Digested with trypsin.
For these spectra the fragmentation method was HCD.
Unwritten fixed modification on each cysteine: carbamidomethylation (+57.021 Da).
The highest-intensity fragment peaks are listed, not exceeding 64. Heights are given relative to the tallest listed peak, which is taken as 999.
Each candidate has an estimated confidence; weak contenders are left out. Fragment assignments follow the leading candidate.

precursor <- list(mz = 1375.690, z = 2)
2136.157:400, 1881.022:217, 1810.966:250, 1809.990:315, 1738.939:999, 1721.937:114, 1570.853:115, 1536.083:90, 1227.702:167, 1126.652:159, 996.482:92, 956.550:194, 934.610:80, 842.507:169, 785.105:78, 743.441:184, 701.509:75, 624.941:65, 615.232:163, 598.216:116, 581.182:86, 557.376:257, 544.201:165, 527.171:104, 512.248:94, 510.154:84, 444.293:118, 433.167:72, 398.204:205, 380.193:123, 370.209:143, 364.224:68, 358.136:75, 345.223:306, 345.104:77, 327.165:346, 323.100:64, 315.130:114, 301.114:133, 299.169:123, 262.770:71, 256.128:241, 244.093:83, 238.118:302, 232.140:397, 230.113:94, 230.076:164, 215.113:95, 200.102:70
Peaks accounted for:
y2 232.140
y3 345.223
y4 444.293
y5 557.376
y7 743.441
y8 842.507
y9 956.550
y11 1126.652
y12 1227.702
y15 1570.853
y17 1738.939
y18 1809.990
y19 1881.022
y22 2136.157
b3 301.114
b5 544.201
b6 615.232
y2-NH3 215.113
y17-NH3 1721.937
b5-NH3 527.171
b6-NH3 598.216
internal-QA 200.102
internal-DN 230.076
internal-QT 230.113
internal-APS-H2O 238.118
internal-DQ 244.093
internal-APS 256.128
internal-DQA 315.130
internal-APSA 327.165
internal-DND 345.104
internal-NDQ 358.136
internal-PSAAA 398.204
internal-PASQQ 512.248
Suggested sequence: ADNDQAPSAAAPASQQTGLNVGELVIGR (confidence 99%)
Modifications: none; Calculated monoisotopic mass: 2749.3631 Da; Matched intensity: 81%; Backbone bonds with an ion: 16 of 27; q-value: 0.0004; Neutral mass: 2749.365 Da; Residues the ladder does not order: A1-N3, D4-Q5, P7-A9, P12-A13, S14-Q16, G18-L19, G22-E23, G27-R28